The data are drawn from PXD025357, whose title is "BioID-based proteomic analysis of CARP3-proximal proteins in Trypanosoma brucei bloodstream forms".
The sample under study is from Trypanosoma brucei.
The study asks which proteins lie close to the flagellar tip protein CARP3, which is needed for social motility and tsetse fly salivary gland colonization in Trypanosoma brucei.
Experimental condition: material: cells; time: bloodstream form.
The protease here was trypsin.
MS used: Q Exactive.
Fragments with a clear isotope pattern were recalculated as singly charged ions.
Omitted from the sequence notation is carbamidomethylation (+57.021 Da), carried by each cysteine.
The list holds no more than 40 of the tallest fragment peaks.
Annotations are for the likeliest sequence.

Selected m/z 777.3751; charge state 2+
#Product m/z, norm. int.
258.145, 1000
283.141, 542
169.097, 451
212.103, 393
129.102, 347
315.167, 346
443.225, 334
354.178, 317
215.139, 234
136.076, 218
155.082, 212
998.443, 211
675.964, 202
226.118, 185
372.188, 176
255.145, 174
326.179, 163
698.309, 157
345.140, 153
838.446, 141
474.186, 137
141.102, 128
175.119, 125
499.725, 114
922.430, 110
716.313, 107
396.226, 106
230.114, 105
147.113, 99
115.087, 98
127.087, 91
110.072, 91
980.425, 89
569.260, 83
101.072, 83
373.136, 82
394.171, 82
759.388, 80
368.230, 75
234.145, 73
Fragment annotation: y3 +PAA at 258.145; y4 +G at 315.167; y5 +G at 372.188; y6 +A at 443.225; y10 at 838.446; b6 at 716.313; b9 +PNA at 998.443; b5-18 at 569.260; b9-18 at 980.425; a2 at 215.139; int GGP at 212.103; int GPA at 226.118; int PNA at 283.141; int TQD at 345.140; int QDE at 373.136; int PNAI at 396.226; int TQDE at 474.186; imm. Q at 101.072
Ranking:
- EITQDEPNAIAGGPAA | high
Theoretical neutral mass: 1552.7369 Da
Error: -0.8 ppm
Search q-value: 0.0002
Observed mass: 1552.736 Da
Order not shown by the fragments: E1-E6, P7-A9, P14-A16